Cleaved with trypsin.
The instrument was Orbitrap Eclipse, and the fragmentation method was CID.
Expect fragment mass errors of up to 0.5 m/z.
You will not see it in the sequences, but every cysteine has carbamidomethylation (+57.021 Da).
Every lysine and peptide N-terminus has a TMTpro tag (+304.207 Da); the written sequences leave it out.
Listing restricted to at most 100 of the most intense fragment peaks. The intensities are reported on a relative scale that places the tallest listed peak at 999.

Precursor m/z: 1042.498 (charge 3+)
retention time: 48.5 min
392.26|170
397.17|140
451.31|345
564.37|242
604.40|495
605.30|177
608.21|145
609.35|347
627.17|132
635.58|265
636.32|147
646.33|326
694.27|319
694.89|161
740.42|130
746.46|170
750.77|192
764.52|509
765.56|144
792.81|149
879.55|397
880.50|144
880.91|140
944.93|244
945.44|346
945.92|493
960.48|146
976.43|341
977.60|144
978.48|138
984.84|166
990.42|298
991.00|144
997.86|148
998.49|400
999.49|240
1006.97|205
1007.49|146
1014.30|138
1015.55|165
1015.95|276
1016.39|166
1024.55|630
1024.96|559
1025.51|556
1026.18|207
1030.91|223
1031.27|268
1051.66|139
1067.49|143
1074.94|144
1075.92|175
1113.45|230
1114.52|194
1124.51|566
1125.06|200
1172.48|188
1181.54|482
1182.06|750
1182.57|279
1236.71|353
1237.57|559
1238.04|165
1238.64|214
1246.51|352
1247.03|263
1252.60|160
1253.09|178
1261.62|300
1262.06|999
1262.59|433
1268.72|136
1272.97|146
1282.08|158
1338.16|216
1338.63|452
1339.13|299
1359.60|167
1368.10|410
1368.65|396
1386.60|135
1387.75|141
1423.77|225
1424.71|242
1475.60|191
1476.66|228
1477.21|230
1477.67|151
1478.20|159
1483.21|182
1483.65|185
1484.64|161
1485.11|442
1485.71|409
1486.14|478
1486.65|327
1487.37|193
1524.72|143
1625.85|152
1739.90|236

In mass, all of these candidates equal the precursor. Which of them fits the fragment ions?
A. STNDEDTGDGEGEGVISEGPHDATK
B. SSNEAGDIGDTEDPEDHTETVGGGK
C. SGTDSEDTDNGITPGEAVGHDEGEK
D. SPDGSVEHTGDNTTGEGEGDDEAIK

It is D, SPDGSVEHTGDNTTGEGEGDDEAIK.

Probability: 0.99
Matched peaks:
| m/z | ion |
|---|---|
| 451.31 | y1 |
| 564.37 | y2 |
| 635.58 | y3 |
| 764.52 | y4 |
| 879.55 | y5 |
| 1051.66 | y7 |
| 1237.57 | y9 |
| 1423.77 | y11 |
| 1524.72 | y12 |
| 1625.85 | y13 |
| 1739.90 | y14 |
| 1006.97 | y17^2+ |
| 1262.06 | y22^2+ |
| 1368.10 | y24^2+ |
| 392.26 | b1 |
| 604.40 | b3 |
| 976.43 | b7 |
| 636.32 | b10^2+ |
| 1386.60 | b11 |
| 880.91 | b15^2+ |
| 944.93 | b16^2+ |
| 1181.54 | b21^2+ |
| 1246.51 | b22^2+ |
| 1338.16 | b24^2+ |
| 746.46 | y4-18 |
| 1368.65 | b11-18 |
| 1172.48 | b21-18^2+ |
| 605.30 | b3 isotope |
| 765.56 | y4 isotope |
| 977.60 | b7 isotope |
| 1387.75 | b11 isotope |
| 1424.71 | y11 isotope |